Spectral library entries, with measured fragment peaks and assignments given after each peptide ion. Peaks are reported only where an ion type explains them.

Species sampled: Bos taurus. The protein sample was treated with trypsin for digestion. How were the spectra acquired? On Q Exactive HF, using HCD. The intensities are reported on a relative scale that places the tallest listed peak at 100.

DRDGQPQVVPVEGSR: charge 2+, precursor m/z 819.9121
175.119	77	y1
197.129	25	int(VP)
255.108	17	b2-NH3
319.170	45	y3
387.159	25	b3
572.246	22	b5
627.303	20	y6-NH3
644.338	64	y6
743.401	19	y7
762.396	100	y14^2+
797.354	16	b7
811.392	53	precursor-NH3^2+
896.410	14	b8
995.485	44	b9
1067.574	59	y10
1252.658	21	y12
1320.640	24	b12
P(correct): 99%

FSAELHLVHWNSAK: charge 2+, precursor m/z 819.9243
110.071	41	imm. H
120.081	26	imm. F
129.102	19	y1-H2O
147.113	30	y1
159.091	21	imm. W
201.087	24	int(AE)
207.112	26	a2
217.097	32	b2-H2O
218.150	25	y2
235.107	27	b2
251.150	26	int(LH)
288.135	50	b3-H2O
305.182	38	y3
314.171	25	int(AEL)
419.224	47	y4
435.186	46	b4
546.289	34	y9^2+
602.831	20	y10^2+
605.303	66	y5
657.333	35	a6
667.837	21	b11^2+
685.328	61	b6
742.360	94	y6
770.417	21	a7
798.410	56	b7
811.414	24	precursor-NH3^2+
841.429	78	y7
897.480	53	b8
954.512	77	y8
1034.540	32	b9
1091.570	100	y9
1204.656	30	y10
P(correct): 99%